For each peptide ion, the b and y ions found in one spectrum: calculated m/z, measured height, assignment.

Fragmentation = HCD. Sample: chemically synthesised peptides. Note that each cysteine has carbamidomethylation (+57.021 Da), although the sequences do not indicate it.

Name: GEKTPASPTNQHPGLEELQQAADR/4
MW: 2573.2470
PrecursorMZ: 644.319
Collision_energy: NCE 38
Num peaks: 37
175.119 799 y1
181.095 30 y3^2+
187.071 90 b2
290.146 190 y2
315.166 240 b3
336.172 90 b7^2+
361.183 539 y3
384.698 10 b8^2+
416.214 659 b4
432.220 999 y4
435.222 10 b9^2+
513.267 20 b5
556.273 10 b11^2+
560.279 989 y5
584.304 70 b6
615.310 20 y11^2+
635.313 60 y17^3+
663.836 20 y12^2+
664.324 30 y18^3+
673.328 50 b13^2+
688.337 470 y6
701.839 10 b14^2+
732.365 30 y13^2+
758.381 30 b15^2+
768.389 20 b8
796.395 10 y14^2+
801.421 80 y7
822.902 50 b16^2+
869.436 20 b9
887.424 130 b17^2+
930.464 50 y8
943.966 20 b18^2+
1059.506 20 y9
1172.591 20 y10
1229.612 130 y11
1248.597 80 b12
1326.665 70 y12

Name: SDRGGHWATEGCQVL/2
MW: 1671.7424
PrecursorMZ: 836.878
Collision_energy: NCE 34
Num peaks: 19
132.102 190 y1
231.170 150 y2
359.167 130 b3
398.678 240 b7^2+
434.196 559 b8^2+
484.720 330 b9^2+
549.242 290 b10^2+
577.752 420 b11^2+
610.269 999 b6
657.768 480 b12^2+
721.797 829 b13^2+
771.331 180 b14^2+
796.349 649 b7
867.386 839 b8
968.433 210 b9
1097.476 390 b10
1154.497 280 b11
1314.528 260 b12
1442.587 220 b13

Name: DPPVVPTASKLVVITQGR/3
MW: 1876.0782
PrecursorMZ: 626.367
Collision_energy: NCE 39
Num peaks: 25
175.119 360 y1
213.087 500 b2
232.140 60 y2
310.140 400 b3
360.199 100 y3
409.208 270 b4
461.247 360 y4
507.327 80 y9^2+
508.277 130 b5
553.316 70 b11^2+
574.331 699 y5
586.362 40 y11^2+
636.885 50 y12^2+
673.399 999 y6
685.412 599 y13^2+
734.946 150 y14^2+
772.468 979 y7
777.414 40 b8
833.007 50 y16^2+
885.552 889 y8
1013.647 270 y9
1100.679 340 y10
1171.716 170 y11
1272.763 180 y12
1369.816 829 y13

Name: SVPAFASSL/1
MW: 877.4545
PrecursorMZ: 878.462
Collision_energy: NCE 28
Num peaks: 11
187.108 10 b2
219.134 20 y2
284.160 20 b3
306.166 20 y3
355.198 50 b4
377.203 10 y4
502.266 60 b5
524.271 110 y5
573.303 60 b6
660.335 20 b7
692.361 999 y7

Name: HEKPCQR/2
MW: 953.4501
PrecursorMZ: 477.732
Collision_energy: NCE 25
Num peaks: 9
175.119 60 y1
267.109 889 b2
344.682 30 y5^2+
395.204 160 b3
409.203 160 y6^2+
560.261 799 y4
688.356 999 y5
780.346 30 b6
817.398 490 y6

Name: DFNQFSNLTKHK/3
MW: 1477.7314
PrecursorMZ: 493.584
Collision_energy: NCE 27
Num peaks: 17
147.113 90 y1
263.103 200 b2
284.172 90 y2
370.724 20 y6^2+
377.146 30 b3
412.267 30 y3
414.240 150 y7^2+
487.775 300 y8^2+
505.204 20 b4
551.804 180 y9^2+
608.825 999 y10^2+
626.398 30 y5
652.273 10 b5
682.359 30 y11^2+
740.441 40 y6
827.473 100 y7
974.542 140 y8

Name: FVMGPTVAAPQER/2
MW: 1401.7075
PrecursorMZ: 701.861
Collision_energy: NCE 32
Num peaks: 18
175.119 70 y1
247.144 480 b2
304.162 30 y2
378.185 30 b3
435.206 60 b4
484.762 250 y9^2+
513.272 40 y10^2+
529.273 390 y4
578.793 20 y11^2+
600.310 350 y5
633.307 20 b6
671.347 999 y6
770.416 300 y7
871.463 150 y8
968.516 569 y9
1025.537 699 y10
1156.578 500 y11
1255.646 10 y12

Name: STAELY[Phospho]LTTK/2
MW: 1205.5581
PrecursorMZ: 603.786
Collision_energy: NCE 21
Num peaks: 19
147.113 70 y1
189.087 519 b2
248.160 130 y2
260.124 140 b3
349.208 70 y3
389.167 390 b4
409.707 30 y6^2+
462.292 120 y4
502.251 210 b5
509.746 999 y8^2+
560.270 180 y9^2+
705.322 739 y5
745.280 60 b6
818.406 809 y6
858.365 30 b7
947.449 460 y7
959.412 60 b8
1018.486 919 y8
1060.460 20 b9

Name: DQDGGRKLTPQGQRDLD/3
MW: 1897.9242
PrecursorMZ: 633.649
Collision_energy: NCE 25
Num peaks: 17
134.045 200 y1
244.093 266 b2
359.120 133 b3
435.725 133 b8^2+
464.728 999 y8^2+
486.249 266 b9^2+
515.252 133 y9^2+
598.805 67 b11^2+
703.337 200 y6
770.913 400 y14^2+
826.909 133 b15^2+
828.427 799 y15^2+
831.396 133 y7
883.451 133 b16^2+
928.448 466 y8
971.490 266 b9
1029.496 133 y9

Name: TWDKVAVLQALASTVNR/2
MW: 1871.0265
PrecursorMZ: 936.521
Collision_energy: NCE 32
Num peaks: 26
175.119 72 y1
288.134 247 b2
289.162 21 y2
388.230 21 y3
403.161 227 b3
489.278 51 y4
531.256 155 b4
576.310 155 y5
630.325 453 b5
647.347 216 y6
701.362 278 b6
735.444 155 y14^2+
760.431 175 y7
792.957 62 y15^2+
800.430 227 b7
831.468 330 y8
913.514 62 b8
959.527 412 y9
1041.573 21 b9
1072.611 762 y10
1171.679 443 y11
1225.694 82 b11
1242.716 999 y12
1341.785 371 y13
1383.763 21 b13
1584.907 51 y15